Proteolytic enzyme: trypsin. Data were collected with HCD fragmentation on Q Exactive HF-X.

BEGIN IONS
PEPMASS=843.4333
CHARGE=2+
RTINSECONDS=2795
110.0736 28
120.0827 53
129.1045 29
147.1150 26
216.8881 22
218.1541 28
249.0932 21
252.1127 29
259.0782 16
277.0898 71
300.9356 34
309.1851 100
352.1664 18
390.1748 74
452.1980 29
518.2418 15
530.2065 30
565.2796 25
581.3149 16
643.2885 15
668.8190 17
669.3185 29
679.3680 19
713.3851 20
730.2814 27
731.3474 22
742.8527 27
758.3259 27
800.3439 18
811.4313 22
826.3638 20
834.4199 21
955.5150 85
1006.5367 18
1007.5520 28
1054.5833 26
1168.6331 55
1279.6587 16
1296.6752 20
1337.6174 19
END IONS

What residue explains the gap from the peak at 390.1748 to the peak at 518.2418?
The spacing of 128.0670 matches glutamine (Q), whose residue mass is 128.0586.

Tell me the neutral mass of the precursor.
In daltons, 1684.852, from (m/z − 1.00728) × 2.

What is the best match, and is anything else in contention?
M[+15.9949]ELQNVLEMNHIAK
Confidence: 99%

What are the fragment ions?
110.0736: imm H | 129.1045: y1-H2O | 147.1150: y1 | 218.1541: y2 | 249.0932: a2 | 252.1127: internal NH | 259.0782: b2-H2O | 277.0898: b2 | 390.1748: b3 | 518.2418: b4 | 669.3185: b11-H2O^2+ | 713.3851: y6 | 731.3474: b6 | 811.4313: precursor-CH4SO^2+ | 834.4199: precursor-H2O^2+ | 955.5150: y8 | 1054.5833: y9 | 1168.6331: y10 | 1279.6587: y11-NH3 | 1296.6752: y11 | 1337.6174: b11-H2O

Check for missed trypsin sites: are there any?
None were missed.